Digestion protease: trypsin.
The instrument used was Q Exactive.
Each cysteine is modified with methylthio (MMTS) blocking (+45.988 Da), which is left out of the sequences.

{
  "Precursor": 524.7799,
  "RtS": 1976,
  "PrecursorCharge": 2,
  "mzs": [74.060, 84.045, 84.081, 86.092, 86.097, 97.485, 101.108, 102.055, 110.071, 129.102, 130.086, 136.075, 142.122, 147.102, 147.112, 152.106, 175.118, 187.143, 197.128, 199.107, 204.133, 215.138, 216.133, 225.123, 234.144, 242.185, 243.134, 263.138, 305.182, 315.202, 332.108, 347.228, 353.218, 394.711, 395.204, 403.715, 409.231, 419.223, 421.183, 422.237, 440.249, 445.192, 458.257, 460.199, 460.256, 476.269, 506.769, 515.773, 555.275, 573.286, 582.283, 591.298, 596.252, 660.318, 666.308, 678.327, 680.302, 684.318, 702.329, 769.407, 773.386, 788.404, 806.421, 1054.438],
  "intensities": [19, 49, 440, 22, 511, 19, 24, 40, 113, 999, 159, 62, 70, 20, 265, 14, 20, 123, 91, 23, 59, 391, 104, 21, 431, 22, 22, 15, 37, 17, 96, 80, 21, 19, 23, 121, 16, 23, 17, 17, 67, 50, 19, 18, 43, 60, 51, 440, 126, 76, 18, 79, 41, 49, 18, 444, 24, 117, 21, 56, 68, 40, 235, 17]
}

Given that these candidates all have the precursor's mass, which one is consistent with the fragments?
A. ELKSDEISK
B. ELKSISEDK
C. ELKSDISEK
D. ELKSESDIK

Answer: A
b and y ions matched: 13 for A, 8 for B, 10 for C and 8 for D.

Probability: 99%
Peak labels: 84.045 is imm E-18, 84.081 is imm K-17, 86.097 is imm L/I, 101.108 is imm K, 102.055 is a1, 129.102 is y1-18, 130.086 is y1-17, 147.112 is y1, 215.138 is a2, 216.133 is y2-18, 225.123 is b2-18, 234.144 is y2, 242.185 is internal-LK, 243.134 is b2, 332.108 is internal-SDE, 347.228 is y3, 353.218 is b3-18, 394.711 is y7-18(2+), 395.204 is y7-17(2+), 403.715 is y7(2+), 440.249 is b4-18, 445.192 is internal-SDEI, 458.257 is b4, 460.199 is internal-KSDE, 460.256 is y8(2+), 476.269 is y4, 515.773 is p-18(2+), 555.275 is b5-18, 573.286 is b5, 591.298 is y5, 660.318 is y6-18, 678.327 is y6, 684.318 is b6-18, 702.329 is b6, 806.421 is y7